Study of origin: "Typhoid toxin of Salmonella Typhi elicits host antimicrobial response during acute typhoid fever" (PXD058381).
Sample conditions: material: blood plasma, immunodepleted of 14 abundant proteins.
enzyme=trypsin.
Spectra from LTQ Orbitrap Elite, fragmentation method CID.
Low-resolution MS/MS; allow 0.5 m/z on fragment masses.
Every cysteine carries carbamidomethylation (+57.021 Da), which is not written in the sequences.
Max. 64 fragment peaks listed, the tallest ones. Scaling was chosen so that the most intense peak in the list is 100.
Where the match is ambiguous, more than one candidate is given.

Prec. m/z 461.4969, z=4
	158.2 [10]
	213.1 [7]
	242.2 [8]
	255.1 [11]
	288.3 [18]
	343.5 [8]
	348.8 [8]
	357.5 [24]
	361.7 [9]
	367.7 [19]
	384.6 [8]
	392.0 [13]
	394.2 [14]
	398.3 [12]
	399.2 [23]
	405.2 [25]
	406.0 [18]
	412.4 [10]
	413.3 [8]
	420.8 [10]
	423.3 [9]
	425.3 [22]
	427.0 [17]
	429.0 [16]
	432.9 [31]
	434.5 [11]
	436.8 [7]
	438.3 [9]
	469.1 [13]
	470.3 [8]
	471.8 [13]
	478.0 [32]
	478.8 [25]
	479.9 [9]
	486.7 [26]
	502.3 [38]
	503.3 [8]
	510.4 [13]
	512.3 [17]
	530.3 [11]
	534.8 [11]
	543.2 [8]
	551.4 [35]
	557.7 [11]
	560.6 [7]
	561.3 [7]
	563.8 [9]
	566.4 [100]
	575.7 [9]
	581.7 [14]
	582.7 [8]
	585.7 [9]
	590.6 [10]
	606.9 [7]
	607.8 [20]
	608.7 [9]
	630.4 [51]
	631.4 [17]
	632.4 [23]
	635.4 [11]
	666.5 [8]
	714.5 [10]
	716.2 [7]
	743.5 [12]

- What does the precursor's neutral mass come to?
  1841.958 Da, i.e. (m/z − 1.00728) × 4.

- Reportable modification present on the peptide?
  No reportable modification.

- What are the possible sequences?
  SSRIGEIKEETTSHLR
Confidence: 99%

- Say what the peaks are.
  288.3	y2
425.3	y3
213.1	y3²⁺
512.3	y4
714.5	y6
486.7	y8²⁺
630.4	b6
743.5	b7
666.5	b12²⁺
478.0	y8-H2O²⁺
606.9	b11-H2O²⁺
631.4	b6 M+1